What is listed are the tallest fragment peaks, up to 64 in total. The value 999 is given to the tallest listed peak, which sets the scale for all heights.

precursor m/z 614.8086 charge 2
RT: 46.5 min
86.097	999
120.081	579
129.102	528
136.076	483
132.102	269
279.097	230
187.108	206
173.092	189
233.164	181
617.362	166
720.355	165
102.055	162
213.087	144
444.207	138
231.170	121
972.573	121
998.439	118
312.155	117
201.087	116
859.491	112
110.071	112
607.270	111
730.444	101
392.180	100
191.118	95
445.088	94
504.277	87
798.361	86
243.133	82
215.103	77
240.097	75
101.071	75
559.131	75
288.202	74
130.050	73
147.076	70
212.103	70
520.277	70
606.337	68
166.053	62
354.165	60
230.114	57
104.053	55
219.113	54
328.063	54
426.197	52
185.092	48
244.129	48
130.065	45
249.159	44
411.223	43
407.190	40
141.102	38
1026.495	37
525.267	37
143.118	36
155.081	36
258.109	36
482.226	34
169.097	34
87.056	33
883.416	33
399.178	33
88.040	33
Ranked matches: {"AEKDYLYDVL": "99%"}
PTMs: none | Chemical formula: C57H85N11O19 | Precursor error: +0.3 ppm | Bond coverage: 7 of 9 | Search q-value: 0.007 | Residues the ladder does not order: A1-E2, K3-D4
Ions assigned: immonium L/I = 86.097; immonium D = 88.040; immonium E = 102.055; y1 = 132.102; immonium Y = 136.076; a2 = 173.092; b2 = 201.087; y2 = 231.170; b3-NH3 = 312.155; int DYL = 392.180; int KDY = 407.190; b4-H2O = 426.197; b4 = 444.207; int KDYL = 520.277; b5 = 607.270; b6 = 720.355; b7 = 883.416; b8 = 998.439

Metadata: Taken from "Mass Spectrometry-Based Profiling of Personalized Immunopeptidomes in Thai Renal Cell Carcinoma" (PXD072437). The sample is from Homo sapiens. Recorded for this sample: material: kidney tumour tissue; clinical group: renal cell carcinoma; extract: HLA class I immunopeptides (W6/32 immunoprecipitation); fraction: 6. Measurement was carried out with no protease digestion. Run on Q Exactive HF.